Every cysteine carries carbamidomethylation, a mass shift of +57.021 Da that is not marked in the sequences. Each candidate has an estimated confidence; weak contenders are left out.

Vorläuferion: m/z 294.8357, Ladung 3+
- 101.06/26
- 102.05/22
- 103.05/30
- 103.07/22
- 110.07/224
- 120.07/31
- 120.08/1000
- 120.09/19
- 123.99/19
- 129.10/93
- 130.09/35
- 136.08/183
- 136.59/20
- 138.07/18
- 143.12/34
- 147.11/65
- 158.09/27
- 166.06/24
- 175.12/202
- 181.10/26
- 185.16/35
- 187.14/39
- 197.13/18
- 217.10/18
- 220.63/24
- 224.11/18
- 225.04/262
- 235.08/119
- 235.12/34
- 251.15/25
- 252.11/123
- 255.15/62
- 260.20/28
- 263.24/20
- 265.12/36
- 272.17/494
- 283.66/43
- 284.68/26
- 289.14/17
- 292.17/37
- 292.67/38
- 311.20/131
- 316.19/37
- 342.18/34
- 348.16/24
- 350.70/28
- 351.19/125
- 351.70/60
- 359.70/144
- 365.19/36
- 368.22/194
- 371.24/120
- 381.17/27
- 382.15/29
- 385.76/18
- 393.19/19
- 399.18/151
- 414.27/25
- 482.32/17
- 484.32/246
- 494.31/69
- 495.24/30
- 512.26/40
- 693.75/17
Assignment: FNHLVPR (0.99)
Modified residues: none
Molecular formula: C41H63N13O9
Calculated monoisotopic mass: 881.4872 Da
Precursor mass error: -2.1 ppm
Intensity explained: 64%
Peak assignments:
- 101.06/26 [?]
- 102.05/22 [?]
- 103.05/30 [?]
- 103.07/22 [?]
- 110.07/224 [H immonium]
- 120.07/31 [?]
- 120.08/1000 [F immonium]
- 120.09/19 [?]
- 123.99/19 [?]
- 129.10/93 [?]
- 130.09/35 [?]
- 136.08/183 [?]
- 136.59/20 [y2++]
- 138.07/18 [?]
- 143.12/34 [?]
- 147.11/65 [?]
- 158.09/27 [y1-NH3]
- 166.06/24 [?]
- 175.12/202 [y1]
- 181.10/26 [?]
- 185.16/35 [?]
- 187.14/39 [?]
- 197.13/18 [int. VP]
- 217.10/18 [?]
- 220.63/24 [?]
- 224.11/18 [int. NH-CO]
- 225.04/262 [?]
- 235.08/119 [?]
- 235.12/34 [?]
- 251.15/25 [int. HL]
- 252.11/123 [int. NH]
- 255.15/62 [y2-NH3]
- 260.20/28 [?]
- 263.24/20 [?]
- 265.12/36 [?]
- 272.17/494 [y2]
- 283.66/43 [?]
- 284.68/26 [?]
- 289.14/17 [?]
- 292.17/37 [?]
- 292.67/38 [?]
- 311.20/131 [y5++]
- 316.19/37 [?]
- 342.18/34 [?]
- 348.16/24 [?]
- 350.70/28 [?]
- 351.19/125 [?]
- 351.70/60 [?]
- 359.70/144 [y6-NH3++]
- 365.19/36 [int. NHL]
- 368.22/194 [y6++]
- 371.24/120 [y3]
- 381.17/27 [b3-H2O]
- 382.15/29 [b3-NH3]
- 385.76/18 [?]
- 393.19/19 [?]
- 399.18/151 [b3]
- 414.27/25 [?]
- 482.32/17 [?]
- 484.32/246 [y4]
- 494.31/69 [?]
- 495.24/30 [b4-NH3]
- 512.26/40 [b4]
- 693.75/17 [?]

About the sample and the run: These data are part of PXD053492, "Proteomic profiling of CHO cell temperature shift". organism=Cricetulus griseus. Recorded for this sample: strain: CHO-K1 (monoclonal antibody producing); material: cells; medium: SFM-II; treatment: 37 °C (no shift). The digesting enzyme was trypsin. The spectra come from Orbitrap Eclipse, and fragmentation was by HCD.